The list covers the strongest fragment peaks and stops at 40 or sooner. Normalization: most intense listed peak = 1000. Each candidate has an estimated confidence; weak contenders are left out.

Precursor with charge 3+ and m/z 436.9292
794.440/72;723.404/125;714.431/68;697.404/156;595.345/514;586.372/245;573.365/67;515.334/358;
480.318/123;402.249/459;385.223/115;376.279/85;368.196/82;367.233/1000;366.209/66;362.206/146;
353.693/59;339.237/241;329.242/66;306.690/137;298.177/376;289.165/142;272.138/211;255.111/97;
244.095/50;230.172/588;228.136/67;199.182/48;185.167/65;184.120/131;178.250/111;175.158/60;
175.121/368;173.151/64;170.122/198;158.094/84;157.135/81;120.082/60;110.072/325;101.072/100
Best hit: (tmt)-HLDQAILNR (prob. 99%)
Mods: a TMT 6/10/11-plex tag on the N-terminus; Elemental formula: C54[13C]4H98N17[15N]O16; Mass error: +11.1 ppm; Explained intensity: 83%; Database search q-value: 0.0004; Protein: RNA polymerase sigma factor (Dhaf_3468, B8FQ25); Measured neutral mass: 1307.766 Da; Peptide ends: one end was not made by the enzyme; Order not fixed by the main ion series: none
Assigned peaks:
175.121  y1
289.165  y2
402.249  y3
515.334  y4
586.372  y5
714.431  y6
367.233  b1
184.120  b1(2+)
480.318  b2
595.345  b3
298.177  b3(2+)
723.404  b4
362.206  b4(2+)
794.440  b5
158.094  y1-NH3
272.138  y2-NH3
385.223  y3-NH3
697.404  y6-NH3
353.693  b4-NH3(2+)
339.237  a1
228.136  internal-LN
244.095  internal-DQ
101.072  Imm-Q
110.072  Imm-H
230.172  cleaved tag

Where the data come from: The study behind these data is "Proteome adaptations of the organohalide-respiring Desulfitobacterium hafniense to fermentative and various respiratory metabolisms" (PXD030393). Sample origin: Desulfitobacterium hafniense DCB-2. Sample details: strain: DCB-2; material: cells; extract: OFF-Gel peptide fraction; fraction: 09. The proteins underwent trypsin digestion. The peptide ions were fragmented by HCD; the mass spectrometer was Orbitrap Fusion Lumos.